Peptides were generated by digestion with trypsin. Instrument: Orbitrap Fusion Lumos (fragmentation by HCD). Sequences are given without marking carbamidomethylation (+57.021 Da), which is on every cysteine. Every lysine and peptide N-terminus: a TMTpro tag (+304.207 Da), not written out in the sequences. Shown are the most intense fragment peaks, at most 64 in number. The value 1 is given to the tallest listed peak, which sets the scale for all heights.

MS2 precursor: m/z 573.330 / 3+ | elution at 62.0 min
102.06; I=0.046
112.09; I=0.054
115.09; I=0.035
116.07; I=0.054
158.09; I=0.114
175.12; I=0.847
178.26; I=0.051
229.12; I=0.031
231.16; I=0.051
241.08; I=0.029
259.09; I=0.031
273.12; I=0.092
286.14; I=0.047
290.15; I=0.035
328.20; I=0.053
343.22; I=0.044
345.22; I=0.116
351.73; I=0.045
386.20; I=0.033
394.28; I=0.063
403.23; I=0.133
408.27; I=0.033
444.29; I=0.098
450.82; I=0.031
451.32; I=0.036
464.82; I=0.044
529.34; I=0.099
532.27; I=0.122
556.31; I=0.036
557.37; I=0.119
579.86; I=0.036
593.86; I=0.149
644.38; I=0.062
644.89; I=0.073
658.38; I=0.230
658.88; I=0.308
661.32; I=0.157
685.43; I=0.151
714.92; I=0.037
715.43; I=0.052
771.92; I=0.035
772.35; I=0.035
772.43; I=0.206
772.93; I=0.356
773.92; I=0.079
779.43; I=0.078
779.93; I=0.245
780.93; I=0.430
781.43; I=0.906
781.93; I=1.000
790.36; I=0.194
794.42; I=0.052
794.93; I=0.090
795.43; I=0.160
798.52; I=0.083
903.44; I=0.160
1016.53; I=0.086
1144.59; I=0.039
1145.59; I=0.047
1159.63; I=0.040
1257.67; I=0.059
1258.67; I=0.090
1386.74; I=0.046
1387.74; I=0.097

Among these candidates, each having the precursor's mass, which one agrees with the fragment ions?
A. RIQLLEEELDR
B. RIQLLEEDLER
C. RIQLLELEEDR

A fits best. Ion types: b and y; matched: 19 for A, 15 for B and 15 for C.

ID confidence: 99%
Fragment assignments:
y1	175.12
b10++ isotope	772.93
b8++ isotope	658.88
b8++	658.38
b10++	772.43
y6	790.36
y7	903.44
y5	661.32
b3-NH3	685.43
b7++	593.86
y3	403.23
y4	532.27
b2-NH3	557.37
y1-NH3	158.09
b6++	529.34
y2-NH3	273.12
y10 isotope	1258.67
y8	1016.53
b4-NH3	798.52
y10	1257.67
imm R-NH3	112.09
b9++ isotope	715.43
b1++	231.16
y9 isotope	1145.59
imm E	102.06
b3++	351.73
b3-NH3++	343.22
b5++	464.82
y9	1144.59
b9++	714.92
y6-H2O	772.35
y2	290.15
b4++	408.27
y3-NH3	386.20
int LD	229.12
int EE	259.09
int EE-H2O	241.08